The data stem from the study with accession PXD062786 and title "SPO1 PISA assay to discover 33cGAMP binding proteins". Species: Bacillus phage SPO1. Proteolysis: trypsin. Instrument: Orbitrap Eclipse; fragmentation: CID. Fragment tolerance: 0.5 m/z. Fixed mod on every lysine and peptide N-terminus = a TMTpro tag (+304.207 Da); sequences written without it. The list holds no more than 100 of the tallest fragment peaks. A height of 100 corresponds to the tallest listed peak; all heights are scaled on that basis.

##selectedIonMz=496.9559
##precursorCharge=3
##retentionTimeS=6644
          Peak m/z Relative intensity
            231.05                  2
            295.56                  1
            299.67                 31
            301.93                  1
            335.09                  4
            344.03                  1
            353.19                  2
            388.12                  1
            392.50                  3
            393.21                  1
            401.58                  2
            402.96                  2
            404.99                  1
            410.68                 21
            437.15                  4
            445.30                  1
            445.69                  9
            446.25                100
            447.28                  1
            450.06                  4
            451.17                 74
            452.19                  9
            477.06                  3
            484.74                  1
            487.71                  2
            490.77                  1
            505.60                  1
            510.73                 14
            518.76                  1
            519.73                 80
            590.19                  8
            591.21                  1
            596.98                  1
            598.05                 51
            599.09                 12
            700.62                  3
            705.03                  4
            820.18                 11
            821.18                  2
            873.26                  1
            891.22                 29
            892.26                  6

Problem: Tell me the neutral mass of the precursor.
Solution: Mass (neutral) 1487.846 Da, computed as (m/z − 1.00728) × 3.

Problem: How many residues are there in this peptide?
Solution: 8 residues in total.

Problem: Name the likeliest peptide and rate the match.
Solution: TALDDAFK
ID confidence: very high

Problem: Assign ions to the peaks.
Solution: y1 +K at 451.17; y2 +F at 598.05; y2++ at 299.67; y3++ +A at 335.09; y4++ +D at 392.50; y5++ +D at 450.06; b2 +TA at 477.06; b3 +L at 590.19; b5 +DD at 820.18; b5++ at 410.68; b6 +A at 891.22; b6++ at 446.25; b7++ +F at 519.73; b6-H2O++ at 437.15; b7-H2O++ at 510.73; y1 isotope at 452.19; b3 isotope at 591.21; y2 isotope at 599.09; b5 isotope at 821.18; b6 isotope at 892.26

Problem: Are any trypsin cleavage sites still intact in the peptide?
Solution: No site was missed.

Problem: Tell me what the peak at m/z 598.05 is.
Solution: The annotation at m/z 598.05 is y2, which stands for the last 2 residues (FK), charge 1+.

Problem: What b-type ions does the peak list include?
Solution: b2, b3, b5, b6 and b7.